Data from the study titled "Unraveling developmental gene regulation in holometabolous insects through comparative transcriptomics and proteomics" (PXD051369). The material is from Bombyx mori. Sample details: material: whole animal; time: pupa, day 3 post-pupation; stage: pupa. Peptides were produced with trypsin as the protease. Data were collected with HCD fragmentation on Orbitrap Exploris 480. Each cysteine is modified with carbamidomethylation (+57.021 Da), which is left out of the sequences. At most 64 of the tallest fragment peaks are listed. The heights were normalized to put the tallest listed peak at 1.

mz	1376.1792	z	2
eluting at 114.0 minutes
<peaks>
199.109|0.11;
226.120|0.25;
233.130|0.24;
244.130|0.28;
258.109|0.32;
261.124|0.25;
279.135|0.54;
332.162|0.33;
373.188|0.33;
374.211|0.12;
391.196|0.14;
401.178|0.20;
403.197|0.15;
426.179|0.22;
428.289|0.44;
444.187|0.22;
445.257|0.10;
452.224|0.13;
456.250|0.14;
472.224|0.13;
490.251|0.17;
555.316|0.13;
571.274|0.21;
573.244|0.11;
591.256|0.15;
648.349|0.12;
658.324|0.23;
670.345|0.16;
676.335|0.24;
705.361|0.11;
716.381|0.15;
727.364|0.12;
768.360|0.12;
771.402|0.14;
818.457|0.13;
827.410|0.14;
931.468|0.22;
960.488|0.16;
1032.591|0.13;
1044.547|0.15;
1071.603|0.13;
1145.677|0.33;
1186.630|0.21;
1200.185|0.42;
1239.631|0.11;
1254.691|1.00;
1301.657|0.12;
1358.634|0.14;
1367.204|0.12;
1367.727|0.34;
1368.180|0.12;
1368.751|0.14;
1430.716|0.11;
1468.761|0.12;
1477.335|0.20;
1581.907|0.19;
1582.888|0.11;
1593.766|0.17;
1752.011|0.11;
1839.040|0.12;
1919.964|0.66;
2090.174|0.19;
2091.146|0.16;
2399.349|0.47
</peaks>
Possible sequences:
  EQWFLQPTKYEN[Deamidated]DVLFFIYNR (prob. 0.99)
Elemental formula: C132H183N29O36 | Calculated mass: 2750.3381 Da | Precursor mass error: +2.1 ppm | Intensity explained: 21% | Cleavages seen: 10 of 20 | Order not shown by the fragments: E1-Q2, L5-Q6, P7-K9, V14-I18, Y19-R21
Annotation: {"y3": 452.224, "y8": 1071.603, "y9": 1186.630, "y10": 1301.657, "y11": 1430.716, "y12": 1593.766, "y15": 1919.964, "y15++": 960.488, "b2": 258.109, "b3": 444.187, "b4": 591.256, "b3-H2O": 426.179, "b4-H2O": 573.244, "internal IYN": 391.196}